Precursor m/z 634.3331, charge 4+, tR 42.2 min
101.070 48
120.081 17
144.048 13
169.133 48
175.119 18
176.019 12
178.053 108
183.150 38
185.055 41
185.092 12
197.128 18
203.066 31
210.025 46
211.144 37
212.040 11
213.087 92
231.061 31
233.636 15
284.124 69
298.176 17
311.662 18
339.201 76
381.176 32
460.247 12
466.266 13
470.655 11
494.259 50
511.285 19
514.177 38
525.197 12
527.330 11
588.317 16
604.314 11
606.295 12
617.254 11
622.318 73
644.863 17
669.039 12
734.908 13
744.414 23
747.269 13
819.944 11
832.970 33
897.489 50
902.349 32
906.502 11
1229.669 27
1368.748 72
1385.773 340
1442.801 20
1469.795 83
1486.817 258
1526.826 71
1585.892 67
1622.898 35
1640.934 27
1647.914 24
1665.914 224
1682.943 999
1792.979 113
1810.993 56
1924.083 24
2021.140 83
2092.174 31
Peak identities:
ion	m/z
y1	175.119
y9++	588.317
y10++	644.863
y11	1385.773
y12	1486.817
y13	1585.892
y14	1682.943
y15	1810.993
y16	1924.083
y17	2021.140
y18	2092.174
b2	231.061
b5	514.177
y11-NH3	1368.748
y12-NH3	1469.795
y12-H2O++	734.908
y14-NH3	1665.914
y14-H2O++	832.970
y15-H2O	1792.979
y15-NH3++	897.489
a2	203.066
int. PV-CO	169.133
int. PL-CO	183.150
int. DP-CO	185.092
int. PV	197.128
int. PL	211.144
int. DP	213.087
int. PDA	284.124
int. PVT	298.176
int. PLQ	339.201
int. PDAP	381.176
int. PDAPL	494.259
int. PDAPLQ	622.318
immonium Q	101.070
immonium F	120.081
Interpretation: DDPDAPLQPVTPLQLFEGRRNR, probability 0.99
Modified residues: none
Molecular formula: C110H176N34O35
Mass error: -0.2 ppm
Share of listed intensity explained: 83%
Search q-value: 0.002
Observed mass: 2533.303 Da

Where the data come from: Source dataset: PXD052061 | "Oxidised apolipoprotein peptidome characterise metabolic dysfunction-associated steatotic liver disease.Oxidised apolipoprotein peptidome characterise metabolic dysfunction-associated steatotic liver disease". Species sampled: Homo sapiens. Sample conditions: material: serum. No protease digestion was performed before the peptides were measured. The instrument in this experiment was Q Exactive.